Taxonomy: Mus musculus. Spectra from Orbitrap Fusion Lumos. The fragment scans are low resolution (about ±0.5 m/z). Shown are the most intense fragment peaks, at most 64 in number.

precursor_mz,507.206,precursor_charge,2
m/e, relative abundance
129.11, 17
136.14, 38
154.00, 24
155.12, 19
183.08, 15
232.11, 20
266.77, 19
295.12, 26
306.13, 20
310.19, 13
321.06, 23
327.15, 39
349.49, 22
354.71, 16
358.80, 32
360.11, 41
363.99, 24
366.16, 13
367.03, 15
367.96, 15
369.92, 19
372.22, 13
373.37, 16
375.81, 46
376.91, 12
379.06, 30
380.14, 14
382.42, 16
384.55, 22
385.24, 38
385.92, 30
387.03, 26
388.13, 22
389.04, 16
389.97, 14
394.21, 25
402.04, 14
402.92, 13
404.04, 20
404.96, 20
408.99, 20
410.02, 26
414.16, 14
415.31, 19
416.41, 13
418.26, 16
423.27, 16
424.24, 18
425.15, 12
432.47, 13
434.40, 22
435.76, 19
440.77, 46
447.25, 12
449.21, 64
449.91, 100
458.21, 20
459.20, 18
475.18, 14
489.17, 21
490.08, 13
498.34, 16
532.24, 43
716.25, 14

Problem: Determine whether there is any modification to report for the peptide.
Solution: Yes: phosphorylation on S3.

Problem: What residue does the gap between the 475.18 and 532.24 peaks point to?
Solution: The gap is 57.06, which matches glycine (G), residue mass 57.02.

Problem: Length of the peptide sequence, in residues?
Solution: Length: 9 residues.

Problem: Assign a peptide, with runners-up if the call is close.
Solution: QAS(ph)DGDGRK - almost certain, 99%

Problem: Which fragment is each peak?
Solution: [(129.11, "y1-H2O+"), (183.08, "b2-NH3+"), (358.80, "y7-H3PO4++"), (360.11, "y3+"), (367.03, "b3+"), (385.24, "b8-H3PO4++"), (475.18, "y4+"), (498.34, "precursor-H2O++"), (532.24, "y5+"), (716.25, "y7-H3PO4+")]

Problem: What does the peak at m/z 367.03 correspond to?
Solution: mz=367.03; ion=b3+; description=the first 3 residues (QAS), charge 1+

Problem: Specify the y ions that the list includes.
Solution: y3, y4 and y5.

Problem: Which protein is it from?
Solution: Junctional cadherin 5-associated protein (Jcad, Q5DTX6), residues 191 to 199.

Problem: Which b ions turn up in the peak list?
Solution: b3.